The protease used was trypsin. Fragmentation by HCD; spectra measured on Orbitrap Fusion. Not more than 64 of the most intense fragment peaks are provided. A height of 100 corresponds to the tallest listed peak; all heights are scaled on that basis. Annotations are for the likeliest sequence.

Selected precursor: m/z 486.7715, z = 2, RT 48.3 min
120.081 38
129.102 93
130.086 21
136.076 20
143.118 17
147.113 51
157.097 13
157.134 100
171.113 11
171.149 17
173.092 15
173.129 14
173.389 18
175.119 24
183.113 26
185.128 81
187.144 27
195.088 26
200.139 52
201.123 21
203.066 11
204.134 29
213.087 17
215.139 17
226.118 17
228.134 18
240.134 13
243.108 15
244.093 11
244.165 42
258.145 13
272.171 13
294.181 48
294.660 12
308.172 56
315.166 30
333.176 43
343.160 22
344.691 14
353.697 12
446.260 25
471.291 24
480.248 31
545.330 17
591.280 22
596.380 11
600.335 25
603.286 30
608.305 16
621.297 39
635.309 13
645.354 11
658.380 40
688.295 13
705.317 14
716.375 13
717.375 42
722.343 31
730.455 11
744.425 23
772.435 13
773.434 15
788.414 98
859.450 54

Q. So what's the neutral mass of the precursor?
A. The expression (m/z − 1.00728) × 2 evaluates to 971.528 Da.

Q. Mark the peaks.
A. 147.113 = y(1); 204.134 = y(2); 333.176 = y(3); 446.260 = y(4); 545.330 = y(5); 717.375 = y(7); 788.414 = y(8); 859.450 = y(9); 185.128 = b(2); 129.102 = y(1)-H2O; 130.086 = y(1)-NH3; 315.166 = y(3)-H2O; 157.134 = a(2); 244.093 = int AGD; 343.160 = int AGDV

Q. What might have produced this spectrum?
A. LAAGDVIEGK
Match probability: 99%
Probable second peptide in the scan: LGHPDTLNQGEFK/3 at m/z 485.91, with 171.113 = b(2); 294.181 = y(2); 308.172 = b(3); 480.248 = y(4); 608.305 = y(5); 621.297 = b(6); 722.343 = y(6)